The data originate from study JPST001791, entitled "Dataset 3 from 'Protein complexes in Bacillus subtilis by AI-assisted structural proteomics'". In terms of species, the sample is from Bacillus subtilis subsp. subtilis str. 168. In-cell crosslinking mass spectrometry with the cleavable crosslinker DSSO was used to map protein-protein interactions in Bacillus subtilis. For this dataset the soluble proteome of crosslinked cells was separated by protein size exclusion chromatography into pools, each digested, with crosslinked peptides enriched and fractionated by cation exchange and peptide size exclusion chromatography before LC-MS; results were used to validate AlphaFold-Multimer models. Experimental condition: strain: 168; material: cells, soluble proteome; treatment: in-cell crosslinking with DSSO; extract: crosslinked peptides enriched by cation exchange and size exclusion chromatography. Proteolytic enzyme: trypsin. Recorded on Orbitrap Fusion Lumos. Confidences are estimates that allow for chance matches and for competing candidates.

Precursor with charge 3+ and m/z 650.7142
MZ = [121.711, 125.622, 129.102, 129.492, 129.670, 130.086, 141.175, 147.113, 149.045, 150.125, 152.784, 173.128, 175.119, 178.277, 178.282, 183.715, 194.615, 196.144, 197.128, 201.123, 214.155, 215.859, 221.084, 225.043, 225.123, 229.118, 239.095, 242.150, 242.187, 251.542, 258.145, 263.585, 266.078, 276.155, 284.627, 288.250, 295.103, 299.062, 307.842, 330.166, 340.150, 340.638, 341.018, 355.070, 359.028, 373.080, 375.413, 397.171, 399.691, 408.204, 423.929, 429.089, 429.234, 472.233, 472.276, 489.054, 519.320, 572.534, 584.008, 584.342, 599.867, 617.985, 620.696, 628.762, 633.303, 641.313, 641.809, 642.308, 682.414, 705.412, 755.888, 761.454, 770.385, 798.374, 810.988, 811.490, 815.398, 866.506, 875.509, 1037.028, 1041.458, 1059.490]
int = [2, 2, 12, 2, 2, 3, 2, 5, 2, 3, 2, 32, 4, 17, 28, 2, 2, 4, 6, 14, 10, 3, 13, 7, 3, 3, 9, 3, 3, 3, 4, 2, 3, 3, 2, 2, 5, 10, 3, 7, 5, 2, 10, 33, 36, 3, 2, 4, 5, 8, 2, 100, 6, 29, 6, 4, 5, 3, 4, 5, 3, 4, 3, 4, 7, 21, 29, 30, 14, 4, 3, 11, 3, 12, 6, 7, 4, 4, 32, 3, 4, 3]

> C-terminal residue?
It is lysine (K).

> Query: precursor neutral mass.
The neutral mass is 1949.121 Da, from (m/z − 1.00728) × 3.

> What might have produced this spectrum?
TVEVLKQDLNKPLPVEK (prob. 99%)

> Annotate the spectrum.
173.128  a_2
875.509  y_15++
682.414  y_6
201.123  b_2
129.102  y_1-H2O
761.454  y_13++
330.166  b_3
811.490  y_14++ isotope
472.276  y_4
810.988  y_14++
429.234  b_4
147.113  y_1
519.320  y_9++
584.342  y_15+++ isotope
866.506  y_15-H2O++
584.008  y_15+++
258.145  y_2-H2O
276.155  y_2
130.086  y_1-NH3